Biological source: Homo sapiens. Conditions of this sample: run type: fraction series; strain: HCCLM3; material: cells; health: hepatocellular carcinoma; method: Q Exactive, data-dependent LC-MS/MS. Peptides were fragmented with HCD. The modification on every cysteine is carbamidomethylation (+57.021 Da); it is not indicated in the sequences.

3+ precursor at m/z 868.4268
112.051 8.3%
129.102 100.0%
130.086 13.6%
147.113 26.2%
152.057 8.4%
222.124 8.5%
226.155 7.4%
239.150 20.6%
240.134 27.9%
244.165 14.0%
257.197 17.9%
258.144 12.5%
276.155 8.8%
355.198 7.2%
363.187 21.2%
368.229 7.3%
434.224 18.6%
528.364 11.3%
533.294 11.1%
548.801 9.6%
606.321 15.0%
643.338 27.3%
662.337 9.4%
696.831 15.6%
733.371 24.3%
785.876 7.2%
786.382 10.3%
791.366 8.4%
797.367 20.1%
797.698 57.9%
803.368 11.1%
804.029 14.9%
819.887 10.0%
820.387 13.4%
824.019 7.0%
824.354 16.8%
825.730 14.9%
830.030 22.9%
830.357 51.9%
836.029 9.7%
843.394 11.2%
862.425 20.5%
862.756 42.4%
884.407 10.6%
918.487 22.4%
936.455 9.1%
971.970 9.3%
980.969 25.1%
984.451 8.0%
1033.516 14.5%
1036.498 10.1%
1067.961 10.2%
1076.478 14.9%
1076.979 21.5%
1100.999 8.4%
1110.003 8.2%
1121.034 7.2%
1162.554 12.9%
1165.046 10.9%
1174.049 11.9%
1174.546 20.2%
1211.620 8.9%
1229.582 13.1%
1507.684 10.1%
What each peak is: [(129.102, "b2^2"), (130.086, "y1-NH3"), (147.113, "y1"), (257.197, "b2"), (258.144, "y2-H2O"), (276.155, "y2"), (355.198, "internal-PEK"), (363.187, "y3"), (368.229, "b3-H2O"), (434.224, "y4"), (533.294, "y5"), (548.801, "b9^2"), (606.321, "b10^2"), (643.338, "b5"), (662.337, "y6"), (696.831, "y13^2"), (733.371, "y7"), (785.876, "b13^2"), (786.382, "b13^2 isotope"), (825.730, "y22^3"), (843.394, "b14^2"), (862.425, "p-H2O^3"), (862.756, "p-NH3^3"), (918.487, "y9"), (971.970, "y18-H2O^2"), (980.969, "y18^2"), (1033.516, "y10"), (1036.498, "y19-H2O^2"), (1100.999, "y20-NH3^2"), (1121.034, "b20^2"), (1162.554, "y11"), (1165.046, "y21-H2O^2"), (1174.049, "y21^2"), (1174.546, "y21^2 isotope"), (1211.620, "b10"), (1229.582, "y22-NH3^2"), (1507.684, "y14")]
Best match: KKEQEPEKVDTEEDGKAEVASEK
Confidence in the match: 99%
Modifications: none
Monoisotopic mass: 2602.2610 Da
Precursor mass error: -0.9 ppm
Explained intensity: 60%
Cleavages seen: 15 of 22
Protein match: A-kinase anchor protein 12 (AKAP12, Q02952)
Residues the ladder does not order: E3-E5, P6-V9, T11-E12, G15-K16